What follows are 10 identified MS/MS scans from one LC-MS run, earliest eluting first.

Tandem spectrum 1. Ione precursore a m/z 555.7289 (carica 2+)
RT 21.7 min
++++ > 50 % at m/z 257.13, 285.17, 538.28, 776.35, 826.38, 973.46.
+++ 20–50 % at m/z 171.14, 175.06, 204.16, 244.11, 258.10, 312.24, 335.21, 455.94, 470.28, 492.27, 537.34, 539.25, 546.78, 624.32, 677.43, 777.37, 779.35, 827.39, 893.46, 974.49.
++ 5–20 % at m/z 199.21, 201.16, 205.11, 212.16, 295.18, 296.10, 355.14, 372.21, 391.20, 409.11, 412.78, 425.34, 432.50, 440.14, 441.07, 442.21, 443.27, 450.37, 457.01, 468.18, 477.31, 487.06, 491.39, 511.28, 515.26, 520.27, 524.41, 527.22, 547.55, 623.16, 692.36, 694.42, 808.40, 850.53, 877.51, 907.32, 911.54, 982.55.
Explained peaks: 204.16 = y2; 257.13 = a2; 285.17 = b2; 335.21 = y3; 372.21 = b3; 450.37 = y4; 520.27 = y5-NH3; 537.34 = y5; 546.78 = precursor-H2O 2+; 624.32 = y6; 776.35 = b7; 777.37 = b7 isotope; 808.40 = y8-H2O; 826.38 = y8; 827.39 = y8 isotope; 907.32 = b8; 973.46 = y9; 974.49 = y9 isotope
Best match: HFSDSSDMGK
Probability: 99%
Lower-ranked matches: nothing close
Molecular formula: C45H67N13O18S

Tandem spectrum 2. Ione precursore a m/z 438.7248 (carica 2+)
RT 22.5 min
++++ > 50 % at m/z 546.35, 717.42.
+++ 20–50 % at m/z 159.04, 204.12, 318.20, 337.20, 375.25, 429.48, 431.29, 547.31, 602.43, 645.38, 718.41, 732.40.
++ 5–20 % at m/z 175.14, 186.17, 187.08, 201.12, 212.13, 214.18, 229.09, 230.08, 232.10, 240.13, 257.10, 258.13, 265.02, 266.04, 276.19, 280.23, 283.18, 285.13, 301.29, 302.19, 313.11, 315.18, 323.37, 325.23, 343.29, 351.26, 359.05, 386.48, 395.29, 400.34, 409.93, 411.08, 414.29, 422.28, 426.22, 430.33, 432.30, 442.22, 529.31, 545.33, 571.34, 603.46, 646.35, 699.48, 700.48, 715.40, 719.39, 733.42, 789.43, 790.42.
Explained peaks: 186.17 = y2-H2O; 187.08 = y2-NH3; 204.12 = y2 or a3; 214.18 = b3-H2O; 232.10 = b3; 313.11 = b4-H2O; 318.20 = y3; 323.37 = y6 2+; 395.29 = y8 2+; 414.29 = y4-NH3; 431.29 = y4; 432.30 = y4 isotope; 529.31 = y5-NH3; 546.35 = y5; 547.31 = y5 isotope; 645.38 = y6; 646.35 = y6 isotope; 715.40 = y7-NH3; 732.40 = y7; 733.42 = y7 isotope; 789.43 = y8; 790.42 = y8 isotope
Best match: SGSVDINGK
Probability: 99%
Lower-ranked matches: nothing close
Molecular formula: C35H61N11O15

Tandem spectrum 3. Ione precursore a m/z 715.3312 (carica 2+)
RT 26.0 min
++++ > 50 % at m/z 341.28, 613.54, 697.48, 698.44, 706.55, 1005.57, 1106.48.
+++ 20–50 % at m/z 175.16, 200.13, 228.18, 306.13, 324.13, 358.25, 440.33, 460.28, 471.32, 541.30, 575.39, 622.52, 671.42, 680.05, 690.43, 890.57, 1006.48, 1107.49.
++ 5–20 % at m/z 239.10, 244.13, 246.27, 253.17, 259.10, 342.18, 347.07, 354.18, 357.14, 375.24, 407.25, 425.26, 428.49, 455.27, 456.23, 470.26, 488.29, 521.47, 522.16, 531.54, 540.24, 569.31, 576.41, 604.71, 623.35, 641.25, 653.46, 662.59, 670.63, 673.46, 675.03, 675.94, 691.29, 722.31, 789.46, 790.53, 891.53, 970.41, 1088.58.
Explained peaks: 175.16 = y1; 228.18 = y2-H2O; 246.27 = y2; 306.13 = b3-H2O; 324.13 = b3; 407.25 = b4-H2O; 425.26 = b4; 460.28 = y4; 522.16 = b5-H2O; 540.24 = b5; 575.39 = y5; 576.41 = y5 isotope; 622.52 = y11 2+; 641.25 = b6; 680.05 = y12 2+; 690.43 = y6; 691.29 = y6 isotope; 706.55 = precursor-H2O 2+; 722.31 = b7-H2O; 789.46 = y7; 790.53 = y7 isotope; 890.57 = y8; 891.53 = y8 isotope; 970.41 = b9; 1005.57 = y9; 1006.48 = y9 isotope; 1088.58 = y10-H2O; 1106.48 = y10; 1107.49 = y10 isotope
Best match: ADHTDTVDDLTAR
Probability: 99%
Lower-ranked matches: nothing close
Molecular formula: C57H92N18O25

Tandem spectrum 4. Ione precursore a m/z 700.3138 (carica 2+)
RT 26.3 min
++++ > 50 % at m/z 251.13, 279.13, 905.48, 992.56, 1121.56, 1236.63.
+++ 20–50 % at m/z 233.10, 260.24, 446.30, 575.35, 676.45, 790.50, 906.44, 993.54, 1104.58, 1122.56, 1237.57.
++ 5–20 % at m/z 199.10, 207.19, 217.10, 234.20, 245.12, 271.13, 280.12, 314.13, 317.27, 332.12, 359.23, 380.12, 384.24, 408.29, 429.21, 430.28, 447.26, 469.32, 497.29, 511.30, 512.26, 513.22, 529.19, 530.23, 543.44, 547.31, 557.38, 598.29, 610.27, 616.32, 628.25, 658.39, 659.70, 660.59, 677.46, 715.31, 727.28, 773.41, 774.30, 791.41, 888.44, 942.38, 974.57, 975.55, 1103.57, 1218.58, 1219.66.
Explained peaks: 251.13 = a2; 260.24 = y2; 279.13 = b2; 359.23 = y3; 380.12 = a3; 408.29 = b3; 429.21 = y4-NH3; 446.30 = y4; 447.26 = y4 isotope; 557.38 = y5-H2O; 575.35 = y5; 610.27 = b5; 658.39 = y6-H2O; 676.45 = y6; 677.46 = y6 isotope; 773.41 = y7-NH3; 774.30 = y7-NH3 isotope; 790.50 = y7; 791.41 = y7 isotope; 888.44 = y8-NH3; 905.48 = y8; 906.44 = y8 isotope; 974.57 = y9-H2O; 992.56 = y9; 993.54 = y9 isotope; 1103.57 = y10-H2O; 1104.58 = y10-NH3; 1121.56 = y10; 1122.56 = y10 isotope; 1218.58 = y11-H2O; 1219.66 = y11-NH3; 1236.63 = y11; 1237.57 = y11 isotope
Best match: YDESDNTESVIK
Probability: 99%
Lower-ranked matches: nothing close
Molecular formula: C58H90N14O26

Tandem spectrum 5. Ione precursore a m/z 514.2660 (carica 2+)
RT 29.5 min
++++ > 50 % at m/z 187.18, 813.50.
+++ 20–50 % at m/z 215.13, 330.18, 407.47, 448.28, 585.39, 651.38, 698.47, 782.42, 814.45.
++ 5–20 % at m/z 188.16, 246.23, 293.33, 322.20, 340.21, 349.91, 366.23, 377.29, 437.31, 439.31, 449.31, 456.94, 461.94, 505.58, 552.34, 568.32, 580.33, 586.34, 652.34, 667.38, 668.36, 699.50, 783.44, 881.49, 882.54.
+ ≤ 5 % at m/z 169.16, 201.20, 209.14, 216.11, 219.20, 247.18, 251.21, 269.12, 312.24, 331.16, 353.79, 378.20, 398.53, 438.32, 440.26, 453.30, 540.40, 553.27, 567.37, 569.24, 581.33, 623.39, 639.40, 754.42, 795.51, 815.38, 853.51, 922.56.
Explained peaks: 187.18 = a2; 215.13 = b2; 246.23 = y2; 293.33 = y5 2+; 312.24 = b3-H2O; 330.18 = b3; 349.91 = y6 2+; 377.29 = y3; 378.20 = y3 isotope; 407.47 = y7 2+; 448.28 = y4; 449.31 = y4 isotope; 456.94 = y8 2+; 552.34 = a5; 567.37 = y5-H2O; 568.32 = y5-NH3; 569.24 = y5-NH3 isotope; 580.33 = b5; 581.33 = b5 isotope; 585.39 = y5; 586.34 = y5 isotope; 623.39 = a6; 651.38 = b6; 652.34 = b6 isotope; 698.47 = y6; 699.50 = y6 isotope; 754.42 = a7; 782.42 = b7; 783.44 = b7 isotope; 795.51 = y7-H2O; 813.50 = y7; 814.45 = y7 isotope; 853.51 = a8; 881.49 = b8; 882.54 = b8 isotope
Best match: DVDLHAMVK
Probability: 99%
Lower-ranked matches: nothing close
Molecular formula: C44H74N12O14S

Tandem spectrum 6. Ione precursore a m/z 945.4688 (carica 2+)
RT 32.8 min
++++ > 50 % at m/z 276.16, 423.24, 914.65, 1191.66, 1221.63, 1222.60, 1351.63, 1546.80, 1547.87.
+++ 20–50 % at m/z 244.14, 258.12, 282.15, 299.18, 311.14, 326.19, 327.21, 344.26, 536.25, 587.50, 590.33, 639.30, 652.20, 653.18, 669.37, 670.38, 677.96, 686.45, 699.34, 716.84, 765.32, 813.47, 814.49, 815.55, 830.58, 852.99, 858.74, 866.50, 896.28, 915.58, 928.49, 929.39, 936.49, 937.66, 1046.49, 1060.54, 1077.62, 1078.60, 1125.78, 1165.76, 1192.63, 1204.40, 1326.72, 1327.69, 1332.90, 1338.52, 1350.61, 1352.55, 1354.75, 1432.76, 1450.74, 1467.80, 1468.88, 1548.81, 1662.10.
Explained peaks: 276.16 = y2; 326.19 = b3-H2O; 327.21 = b3-NH3; 344.26 = b3; 423.24 = y3; 536.25 = y4; 669.37 = b6; 670.38 = b6 isotope; 677.96 = b12 2+; 699.34 = y5; 813.47 = y6 or b8; 914.65 = y7; 936.49 = precursor-H2O 2+; 1060.54 = b10-NH3 or y8-NH3; 1077.62 = y8; 1078.60 = y8 isotope; 1191.66 = b11; 1192.63 = b11 isotope; 1221.63 = y10; 1222.60 = y10 isotope; 1326.72 = a12; 1350.61 = y11; 1354.75 = b12; 1450.74 = b13-NH3; 1467.80 = b13; 1468.88 = b13 isotope; 1546.80 = y13; 1547.87 = y13 isotope
Best match: KTNPVEGSYTNYLFEK
Probability: 99%
Lower-ranked matches: nothing close
Molecular formula: C86H128N20O28

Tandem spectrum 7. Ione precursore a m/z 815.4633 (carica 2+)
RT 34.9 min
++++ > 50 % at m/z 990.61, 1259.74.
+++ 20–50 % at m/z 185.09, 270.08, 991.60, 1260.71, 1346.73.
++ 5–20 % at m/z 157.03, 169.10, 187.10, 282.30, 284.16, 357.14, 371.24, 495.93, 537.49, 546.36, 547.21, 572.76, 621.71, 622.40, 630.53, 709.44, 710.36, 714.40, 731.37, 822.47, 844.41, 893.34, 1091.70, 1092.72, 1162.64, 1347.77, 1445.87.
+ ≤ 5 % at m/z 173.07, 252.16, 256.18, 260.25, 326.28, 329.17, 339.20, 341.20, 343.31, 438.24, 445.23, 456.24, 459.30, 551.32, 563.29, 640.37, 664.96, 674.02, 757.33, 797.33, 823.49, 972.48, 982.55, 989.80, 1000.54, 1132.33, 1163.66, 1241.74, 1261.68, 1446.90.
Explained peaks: 157.03 = a2; 185.09 = b2; 256.18 = a3; 260.25 = y2; 284.16 = b3; 343.31 = a4; 371.24 = b4; 459.30 = y4; 495.93 = y9 2+; 537.49 = y10-H2O 2+; 546.36 = y5; 547.21 = y5 isotope; 622.40 = b7-H2O; 630.53 = y12 2+; 640.37 = b7; 674.02 = y13 2+; 709.44 = y6; 710.36 = y6 isotope; 822.47 = y7; 823.49 = y7 isotope; 972.48 = y9-H2O; 990.61 = y9; 991.60 = y9 isotope; 1091.70 = y10; 1092.72 = y10 isotope; 1162.64 = y11; 1163.66 = y11 isotope; 1241.74 = y12-H2O; 1259.74 = y12; 1260.71 = y12 isotope; 1346.73 = y13; 1347.77 = y13 isotope; 1445.87 = y14; 1446.90 = y14 isotope
Best match: AIVSPATPAIYSQALK
Probability: 99%
Lower-ranked matches: nothing close
Molecular formula: C75H124N18O22

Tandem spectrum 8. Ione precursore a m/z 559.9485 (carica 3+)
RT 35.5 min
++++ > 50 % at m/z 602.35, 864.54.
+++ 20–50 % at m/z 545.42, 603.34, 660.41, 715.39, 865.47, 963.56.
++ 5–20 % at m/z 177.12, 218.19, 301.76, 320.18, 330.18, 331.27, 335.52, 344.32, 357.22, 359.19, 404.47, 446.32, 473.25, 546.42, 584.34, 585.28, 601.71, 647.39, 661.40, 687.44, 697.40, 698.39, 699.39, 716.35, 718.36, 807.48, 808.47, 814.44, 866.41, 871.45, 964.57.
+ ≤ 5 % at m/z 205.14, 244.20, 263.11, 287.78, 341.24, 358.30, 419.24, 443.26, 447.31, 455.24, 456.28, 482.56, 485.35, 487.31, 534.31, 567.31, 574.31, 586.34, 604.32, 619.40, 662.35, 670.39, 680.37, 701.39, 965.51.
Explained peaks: 218.19 = y2; 331.27 = y3; 341.24 = b3-H2O; 359.19 = b3; 404.47 = y7 2+; 446.32 = y4; 447.31 = y4 isotope; 455.24 = b4-H2O; 473.25 = b4; 545.42 = y5; 546.42 = y5 isotope; 567.31 = b10 2+; 584.34 = b5-H2O; 585.28 = b5-NH3; 586.34 = b5-NH3 isotope; 602.35 = b5; 660.41 = y6; 661.40 = y6 isotope; 697.40 = b6-H2O; 698.39 = b6-NH3; 699.39 = b6-NH3 isotope; 715.39 = b6; 716.35 = b6 isotope; 807.48 = y7; 808.47 = y7 isotope; 814.44 = b7; 864.54 = y8; 865.47 = y8 isotope; 871.45 = b8; 963.56 = y9; 964.57 = y9 isotope
Best match: DDKNEIVGFDVDLAK
Probability: 99%
Lower-ranked matches: nothing close
Molecular formula: C73H116N18O27

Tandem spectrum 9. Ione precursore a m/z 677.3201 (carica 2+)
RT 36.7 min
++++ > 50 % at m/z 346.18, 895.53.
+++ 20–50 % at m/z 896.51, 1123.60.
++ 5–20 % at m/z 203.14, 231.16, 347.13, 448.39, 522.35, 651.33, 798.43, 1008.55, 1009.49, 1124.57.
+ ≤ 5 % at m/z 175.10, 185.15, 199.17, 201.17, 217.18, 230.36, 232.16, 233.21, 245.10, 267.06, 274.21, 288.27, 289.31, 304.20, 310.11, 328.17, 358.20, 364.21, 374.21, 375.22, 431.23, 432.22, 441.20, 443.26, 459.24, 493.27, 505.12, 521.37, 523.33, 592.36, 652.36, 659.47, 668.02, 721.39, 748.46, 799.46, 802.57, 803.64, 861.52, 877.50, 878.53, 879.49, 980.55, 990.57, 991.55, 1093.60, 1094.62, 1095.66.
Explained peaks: 175.10 = y1; 203.14 = a2; 231.16 = b2; 328.17 = b3-H2O; 346.18 = b3; 375.22 = y3; 431.23 = a4; 448.39 = y7 2+; 459.24 = b4; 522.35 = y4; 523.33 = y4 isotope; 651.33 = y5; 652.36 = y5 isotope; 798.43 = y6; 799.46 = y6 isotope; 878.53 = y7-NH3; 879.49 = y7-NH3 isotope; 895.53 = y7; 896.51 = y7 isotope; 990.57 = y8-H2O; 1008.55 = y8; 1009.49 = y8 isotope; 1123.60 = y9; 1124.57 = y9 isotope
Best match: TEDLPFEFAER
Probability: 99%
Lower-ranked matches: nothing close
Molecular formula: C61H88N14O21

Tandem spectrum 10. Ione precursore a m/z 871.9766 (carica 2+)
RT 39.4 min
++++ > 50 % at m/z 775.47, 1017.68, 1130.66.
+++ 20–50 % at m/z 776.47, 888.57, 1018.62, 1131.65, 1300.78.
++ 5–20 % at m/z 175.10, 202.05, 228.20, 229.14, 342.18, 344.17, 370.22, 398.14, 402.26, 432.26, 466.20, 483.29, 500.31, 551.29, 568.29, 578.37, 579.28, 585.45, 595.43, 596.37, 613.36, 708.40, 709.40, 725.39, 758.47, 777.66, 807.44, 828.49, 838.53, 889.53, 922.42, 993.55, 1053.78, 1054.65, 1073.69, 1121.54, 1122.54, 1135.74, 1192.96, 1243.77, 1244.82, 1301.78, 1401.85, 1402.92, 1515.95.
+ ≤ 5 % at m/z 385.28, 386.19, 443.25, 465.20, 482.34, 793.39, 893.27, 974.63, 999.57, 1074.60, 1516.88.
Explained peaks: 175.10 = y1; 228.20 = b2; 342.18 = b3; 443.25 = b4; 482.34 = b5-H2O; 483.29 = b5-NH3; 500.31 = b5; 585.45 = a6; 595.43 = b6-H2O; 596.37 = b6-NH3; 613.36 = b6; 708.40 = b7-H2O; 775.47 = y7; 776.47 = y7 isotope; 838.53 = b8-NH3; 888.57 = y8; 889.53 = y8 isotope; 999.57 = y9-H2O; 1017.68 = y9; 1018.62 = y9 isotope; 1130.66 = y10; 1131.65 = y10 isotope; 1243.77 = y11; 1244.82 = y11 isotope; 1300.78 = y12; 1301.78 = y12 isotope; 1401.85 = y13; 1402.92 = y13 isotope; 1515.95 = y14; 1516.88 = y14 isotope
Best match: INNTGLLEIPMGTTLR
Probability: 99%
Lower-ranked matches: nothing close
Molecular formula: C75H131N21O24S

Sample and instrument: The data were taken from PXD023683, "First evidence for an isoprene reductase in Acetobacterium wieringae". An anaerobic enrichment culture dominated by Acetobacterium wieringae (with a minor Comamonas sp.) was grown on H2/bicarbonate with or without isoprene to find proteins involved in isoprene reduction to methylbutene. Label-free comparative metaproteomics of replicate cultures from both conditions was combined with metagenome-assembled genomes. Experimental condition: organism: enrichment culture (Acetobacterium wieringae and Comamonas sp.); material: cells; medium: H2/bicarbonate minimal medium; treatment: no isoprene; time: 10 days. Protease used: trypsin. Which instrument and fragmentation? Orbitrap Fusion Lumos and HCD. Fragments were measured at unit resolution, so match them within 0.5 m/z.